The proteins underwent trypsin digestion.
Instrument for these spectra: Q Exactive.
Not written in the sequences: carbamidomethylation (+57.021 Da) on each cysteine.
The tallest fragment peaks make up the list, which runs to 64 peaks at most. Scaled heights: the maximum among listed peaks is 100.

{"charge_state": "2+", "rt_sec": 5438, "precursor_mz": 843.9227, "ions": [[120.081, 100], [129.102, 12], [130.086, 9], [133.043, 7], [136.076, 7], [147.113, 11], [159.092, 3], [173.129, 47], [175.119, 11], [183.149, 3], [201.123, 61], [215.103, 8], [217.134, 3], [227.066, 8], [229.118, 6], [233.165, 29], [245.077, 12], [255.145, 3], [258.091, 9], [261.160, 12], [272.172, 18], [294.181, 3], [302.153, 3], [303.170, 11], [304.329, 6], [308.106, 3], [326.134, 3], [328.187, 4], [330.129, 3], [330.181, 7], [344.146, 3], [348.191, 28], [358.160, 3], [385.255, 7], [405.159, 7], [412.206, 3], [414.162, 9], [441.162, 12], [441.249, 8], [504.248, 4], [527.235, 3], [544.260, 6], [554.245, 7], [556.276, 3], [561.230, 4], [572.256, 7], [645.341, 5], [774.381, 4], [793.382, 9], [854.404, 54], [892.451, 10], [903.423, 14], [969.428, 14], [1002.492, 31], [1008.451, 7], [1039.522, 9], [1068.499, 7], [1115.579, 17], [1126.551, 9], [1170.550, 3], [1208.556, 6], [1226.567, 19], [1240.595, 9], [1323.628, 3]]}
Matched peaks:
| m/z | ion |
|---|---|
| 1002.492 | y8 |
| 272.172 | y2 |
| 1115.579 | y9 |
| 903.423 | y7 |
| 245.077 | b2 |
| 441.162 | b4-H2O |
| 175.119 | y1 |
| 227.066 | b2-H2O |
| 572.256 | b5 |
| 554.245 | b5-H2O |
| 385.255 | y3 |
| 544.260 | a5 |
| 645.341 | y5 |
| 774.381 | y6 |
| 328.187 | int VDL |
| 358.160 | int VEE |
| 330.129 | int DVD |
| 326.134 | b3-H2O |
| 255.145 | y2-NH3 |
| 344.146 | b3 |
Proposed sequence: EDVDLIVEEMEIPR
Assignment confidence: 90%
Modifications: none
Formula: C72H119N17O27S
Error: +7.5 ppm
Matched intensity: 23%
Bonds covered: 10 of 13
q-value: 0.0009
Precursor neutral mass: 1685.831 Da